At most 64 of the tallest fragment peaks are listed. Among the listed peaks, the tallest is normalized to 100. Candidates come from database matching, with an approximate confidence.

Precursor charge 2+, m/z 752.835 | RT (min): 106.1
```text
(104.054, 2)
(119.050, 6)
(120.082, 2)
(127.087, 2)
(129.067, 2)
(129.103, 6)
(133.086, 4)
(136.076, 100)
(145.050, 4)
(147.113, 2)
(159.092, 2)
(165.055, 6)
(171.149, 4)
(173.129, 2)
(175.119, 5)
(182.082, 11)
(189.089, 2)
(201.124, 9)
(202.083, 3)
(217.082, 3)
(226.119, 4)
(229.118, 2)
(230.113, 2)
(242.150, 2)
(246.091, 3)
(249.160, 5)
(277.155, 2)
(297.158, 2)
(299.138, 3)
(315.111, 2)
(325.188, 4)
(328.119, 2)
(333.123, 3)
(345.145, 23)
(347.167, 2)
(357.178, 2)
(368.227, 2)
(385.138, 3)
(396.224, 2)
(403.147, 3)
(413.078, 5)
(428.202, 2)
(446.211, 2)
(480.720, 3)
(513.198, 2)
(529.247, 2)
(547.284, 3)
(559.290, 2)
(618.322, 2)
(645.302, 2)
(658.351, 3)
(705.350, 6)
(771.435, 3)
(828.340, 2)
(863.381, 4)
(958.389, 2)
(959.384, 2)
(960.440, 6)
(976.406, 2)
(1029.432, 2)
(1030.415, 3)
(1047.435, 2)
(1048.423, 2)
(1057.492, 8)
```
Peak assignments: {"y1 +Y": 182.08, "y2 +Y": 345.15, "b2 +MN": 246.09, "b3 +S": 333.12, "b4 +L": 446.21, "b6 +QA": 645.30, "b9 +DDT": 976.41, "b10 +A": 1047.44, "b3-H2O": 315.11, "b9-H2O": 958.39, "b9-NH3": 959.38, "b10-H2O": 1029.43, "b10-NH3": 1030.42, "int SL-CO": 173.13, "int DT-CO": 189.09, "int SL": 201.12, "int NS": 202.08, "int DT": 217.08, "int LQ": 242.15, "int IY-CO": 249.16, "int IY": 277.16, "int ADDT": 403.15, "imm. M": 104.05, "imm. Y": 136.08}
Possible peptides:
  MNSLQADDTAIYY: 99%
Formula: C65H97N15O24S | Calculated mass: 1503.6552 Da | Matched intensity: 60% | Bonds covered: 8 of 12 | Measured neutral mass: 1503.655 Da | Termini: one end was not made by the enzyme

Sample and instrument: Cleaved with trypsin. Tandem mass spectra were obtained on Q Exactive HF by means of HCD fragmentation.